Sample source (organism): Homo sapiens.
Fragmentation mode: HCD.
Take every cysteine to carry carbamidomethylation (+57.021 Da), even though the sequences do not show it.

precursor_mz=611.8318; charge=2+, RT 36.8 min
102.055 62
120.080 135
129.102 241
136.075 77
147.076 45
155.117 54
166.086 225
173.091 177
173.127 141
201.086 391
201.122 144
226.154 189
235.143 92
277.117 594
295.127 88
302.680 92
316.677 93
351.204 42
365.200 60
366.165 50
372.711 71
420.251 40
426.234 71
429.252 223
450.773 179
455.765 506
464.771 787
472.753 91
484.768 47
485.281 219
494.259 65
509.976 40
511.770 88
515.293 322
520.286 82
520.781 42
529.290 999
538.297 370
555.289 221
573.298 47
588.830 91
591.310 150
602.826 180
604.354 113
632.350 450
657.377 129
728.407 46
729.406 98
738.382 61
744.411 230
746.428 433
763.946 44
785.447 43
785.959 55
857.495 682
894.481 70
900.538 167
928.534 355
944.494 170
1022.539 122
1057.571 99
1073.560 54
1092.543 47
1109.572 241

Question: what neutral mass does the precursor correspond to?
Mass (neutral) 1221.649 Da, computed as (m/z − 1.00728) × 2.

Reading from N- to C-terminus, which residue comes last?
The residue is phenylalanine (F).

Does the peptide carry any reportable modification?
No modifications to list.

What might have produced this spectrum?
LSQRFPKAEF (confidence 99%)

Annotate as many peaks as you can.
- 166.086: y1
- 295.127: y2
- 366.165: y3
- 494.259: y4
- 591.310: y5
- 738.382: y6
- 894.481: y7
- 1022.539: y8
- 511.770: y8^2
- 1109.572: y9
- 555.289: y9^2
- 201.122: b2
- 485.281: b4
- 632.350: b5
- 316.677: b5^2
- 729.406: b6
- 857.495: b7
- 429.252: b7^2
- 928.534: b8
- 464.771: b8^2
- 1057.571: b9
- 529.290: b9^2
- 277.117: y2-H2O
- 573.298: y5-H2O
- 1092.543: y9-NH3
- 420.251: b7-H2O^2
- 455.765: b8-H2O^2
- 520.286: b9-H2O^2
- 520.781: b9-NH3^2
- 173.127: a2
- 604.354: a5
- 900.538: a8
- 602.826: precursor-H2O^2
- 173.091: int(AE-CO)
- 201.086: int(AE)
- 226.154: int(PK)
- 426.234: int(PKAE)
- 102.055: immonium E
- 120.080: immonium F

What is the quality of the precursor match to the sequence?
The theoretical m/z is 611.8326, which gives an error of -1.3 ppm.

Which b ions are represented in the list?
b2, b4, b5, b6, b7, b8 and b9.

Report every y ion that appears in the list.
y1, y2, y3, y4, y5, y6, y7, y8 and y9.

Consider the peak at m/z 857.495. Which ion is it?
Assignment for m/z 857.495: b7, i.e. the first 7 residues (LSQRFPK), charge 1+.